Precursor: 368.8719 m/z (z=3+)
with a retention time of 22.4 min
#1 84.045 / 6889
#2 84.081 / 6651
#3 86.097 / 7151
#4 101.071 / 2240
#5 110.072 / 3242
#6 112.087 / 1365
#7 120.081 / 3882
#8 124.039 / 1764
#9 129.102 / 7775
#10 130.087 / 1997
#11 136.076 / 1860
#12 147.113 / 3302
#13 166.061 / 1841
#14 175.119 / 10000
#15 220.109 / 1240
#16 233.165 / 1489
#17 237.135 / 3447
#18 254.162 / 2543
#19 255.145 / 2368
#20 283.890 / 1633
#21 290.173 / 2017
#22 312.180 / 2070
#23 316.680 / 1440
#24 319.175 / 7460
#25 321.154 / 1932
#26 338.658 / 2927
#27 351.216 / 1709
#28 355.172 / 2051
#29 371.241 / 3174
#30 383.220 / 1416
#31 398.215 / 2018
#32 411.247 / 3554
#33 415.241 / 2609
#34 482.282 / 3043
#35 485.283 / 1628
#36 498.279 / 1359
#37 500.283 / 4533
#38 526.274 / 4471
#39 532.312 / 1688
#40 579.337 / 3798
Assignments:
* 175.119 = y1 +R
* 312.180 = y2 +H
* 411.247 = y3 +V
* 482.282 = y4 +A
* 579.337 = y5 +P
* 290.173 = y5^2
* 398.215 = b3 +[+57.0215]-RPS
* 526.274 = b4 +Q
* 498.279 = a4
* 84.045 = immonium Q-NH3
* 101.071 = immonium Q
* 110.072 = immonium H
* 112.087 = immonium R-NH3
Potential peptides: {"[+57.0215]-RPSQPAVHR": "low"}

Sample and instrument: The biological source of the sample is Homo sapiens. The sample: material: anti-Flag immunoprecipitate from whole-cell lysate; extract: Flag affinity pull-down, SDS-PAGE gel bands. Proteins were cut into peptides with trypsin. Acquisition: HCD on Q Exactive HF.